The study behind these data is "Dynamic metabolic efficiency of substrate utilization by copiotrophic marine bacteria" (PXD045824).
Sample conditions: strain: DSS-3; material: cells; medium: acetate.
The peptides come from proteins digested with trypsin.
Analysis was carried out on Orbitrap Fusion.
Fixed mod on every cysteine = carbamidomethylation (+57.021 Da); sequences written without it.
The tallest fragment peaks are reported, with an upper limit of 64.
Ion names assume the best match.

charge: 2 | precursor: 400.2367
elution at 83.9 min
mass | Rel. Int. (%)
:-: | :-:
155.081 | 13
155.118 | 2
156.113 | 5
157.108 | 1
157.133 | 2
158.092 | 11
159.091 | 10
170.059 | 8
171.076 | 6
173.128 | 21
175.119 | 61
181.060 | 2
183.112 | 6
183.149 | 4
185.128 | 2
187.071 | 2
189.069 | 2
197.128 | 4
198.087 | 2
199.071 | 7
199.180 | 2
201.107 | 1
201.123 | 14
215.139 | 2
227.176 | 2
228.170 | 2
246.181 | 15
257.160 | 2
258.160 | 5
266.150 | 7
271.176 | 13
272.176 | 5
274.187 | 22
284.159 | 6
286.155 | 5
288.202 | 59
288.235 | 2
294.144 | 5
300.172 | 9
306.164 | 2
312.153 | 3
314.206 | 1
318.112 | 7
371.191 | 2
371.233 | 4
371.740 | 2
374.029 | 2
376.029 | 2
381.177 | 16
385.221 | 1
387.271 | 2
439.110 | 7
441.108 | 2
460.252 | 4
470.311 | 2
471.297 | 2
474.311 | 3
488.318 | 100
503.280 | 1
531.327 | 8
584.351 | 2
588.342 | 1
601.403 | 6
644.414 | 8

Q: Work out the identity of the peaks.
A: 488.318 = y(4); 175.119 = y(1); 288.202 = y(2); 173.128 = int SI-CO; 381.177 = b(4)-H2O; 201.123 = int SI; 271.176 = y(2)-NH3; 158.092 = y(1)-NH3; 199.071 = b(2); 183.112 = int SI-H2O; 601.403 = y(5); 284.159 = a(3); 171.076 = a(2); 294.144 = b(3)-H2O; 312.153 = b(3); 470.311 = y(4)-H2O; 199.180 = int II-CO; 181.060 = b(2)-H2O; 227.176 = int II; 314.206 = int ISI; 157.108 = y(1)-H2O

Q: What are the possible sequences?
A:
1. (-17.03)-QSISIIR: probable, 95%

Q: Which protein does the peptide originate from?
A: NADH-quinone oxidoreductase subunit D (nuoD, Q5LPR7, Ruegeria pomeroyi), residues 280 to 286.

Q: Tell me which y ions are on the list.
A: y1, y2, y4 and y5.

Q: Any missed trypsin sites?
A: Missed cleavages: none.